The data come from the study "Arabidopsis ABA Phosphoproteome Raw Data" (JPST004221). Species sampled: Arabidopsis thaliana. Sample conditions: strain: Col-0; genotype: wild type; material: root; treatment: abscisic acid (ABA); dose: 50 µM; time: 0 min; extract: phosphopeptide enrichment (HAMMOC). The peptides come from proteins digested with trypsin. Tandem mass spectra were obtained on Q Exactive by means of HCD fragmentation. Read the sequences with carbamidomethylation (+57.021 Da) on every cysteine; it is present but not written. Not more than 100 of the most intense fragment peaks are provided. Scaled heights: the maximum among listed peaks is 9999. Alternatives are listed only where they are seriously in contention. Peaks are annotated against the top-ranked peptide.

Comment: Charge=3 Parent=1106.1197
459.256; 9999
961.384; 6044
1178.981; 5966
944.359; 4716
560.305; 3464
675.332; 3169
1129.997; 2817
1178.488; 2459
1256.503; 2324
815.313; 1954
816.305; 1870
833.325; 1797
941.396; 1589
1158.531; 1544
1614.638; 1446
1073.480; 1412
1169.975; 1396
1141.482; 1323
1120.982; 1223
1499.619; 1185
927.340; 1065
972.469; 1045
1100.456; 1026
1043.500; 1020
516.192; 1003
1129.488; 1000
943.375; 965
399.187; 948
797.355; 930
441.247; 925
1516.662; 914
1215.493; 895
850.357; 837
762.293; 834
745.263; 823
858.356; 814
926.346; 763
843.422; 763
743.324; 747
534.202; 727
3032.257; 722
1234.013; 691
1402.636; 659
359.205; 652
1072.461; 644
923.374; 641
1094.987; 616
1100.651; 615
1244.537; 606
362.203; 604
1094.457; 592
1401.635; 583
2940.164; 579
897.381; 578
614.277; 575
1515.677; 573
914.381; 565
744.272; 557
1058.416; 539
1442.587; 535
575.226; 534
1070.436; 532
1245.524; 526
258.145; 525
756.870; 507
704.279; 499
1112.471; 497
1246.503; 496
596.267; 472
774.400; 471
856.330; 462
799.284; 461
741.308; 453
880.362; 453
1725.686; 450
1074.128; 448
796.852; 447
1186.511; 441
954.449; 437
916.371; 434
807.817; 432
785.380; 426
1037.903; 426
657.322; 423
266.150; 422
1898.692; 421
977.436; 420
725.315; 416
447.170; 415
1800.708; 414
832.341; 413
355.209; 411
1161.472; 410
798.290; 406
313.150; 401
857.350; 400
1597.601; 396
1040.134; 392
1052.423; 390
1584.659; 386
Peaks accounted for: y4 459.256; b8 961.384; y21++ iso1 1178.981; b8-NH3 944.359; y5 560.305; y6 675.332; y21++ 1178.488; y11 1256.503; b7-H2O 815.313; b7-NH3 816.305; b7 833.325; y8 941.396; y11-H3PO4 1158.531; y21-NH3++ 1169.975; y10 1141.482; y13 1499.619; y9-H3PO4 972.469; y10-H3PO4 1043.500; b4-H2O 516.192; y21-H3PO4++ 1129.488; b8-H2O 943.375; internal-PSVD 399.187; y4-H2O 441.247; b6 762.293; b6-NH3 745.263; y8-H3PO4 843.422; b4 534.202; y22-NH3++ 1234.013; y13-H3PO4 iso1 1402.636; b11 1244.537; y3 362.203; y13-H3PO4 1401.635; b8-CH4SO 897.381; internal-PSVDNT 614.277; y14-H3PO4 1515.677; b6-H2O 744.272; y12 1442.587; y9 1070.436; y2-NH3 258.145; y7 774.400; y13-H2O++ 741.308; y6-H2O 657.322; b16-NH3 1800.708; internal-QPS 313.150; y9-H2O 1052.423
Candidate: EAWM[Oxidation]NNAQPSVDNTENGWDAES[Phospho]VDTPSQK
Conf.: 0.99
Molecular formula: C134H199N38O57PS
Calculated monoisotopic mass: 3315.3300 Da
Precursor mass error: +2.2 ppm
Matched intensity: 67%
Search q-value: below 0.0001
Residues the ladder does not order: E1-M4, P9-V11, D12-N16, S27-K29